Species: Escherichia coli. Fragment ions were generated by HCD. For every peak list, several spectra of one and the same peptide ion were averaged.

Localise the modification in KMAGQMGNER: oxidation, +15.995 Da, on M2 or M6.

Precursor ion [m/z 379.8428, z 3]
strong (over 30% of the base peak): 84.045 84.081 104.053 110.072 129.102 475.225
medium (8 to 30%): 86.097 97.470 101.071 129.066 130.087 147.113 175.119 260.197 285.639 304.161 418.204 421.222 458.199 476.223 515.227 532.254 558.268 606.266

Site = M2; peptide = KM[+15.9949]AGQMGNER. The ions b5 at 532.254 and y5 at 606.266 fit M2 and not M6.

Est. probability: 0.98
Fragment assignments: 475.225 is y4, 84.081 is immonium K-NH3, 104.053 is immonium M, 84.045 is immonium E-H2O, 304.161 is y2, 175.119 is y1, 532.254 is b5, 606.266 is y5, 476.223 is y4 M+1, 418.204 is y3, 515.227 is b5-NH3, 458.199 is y4-NH3, 101.071 is immonium Q, 129.066 is internal AG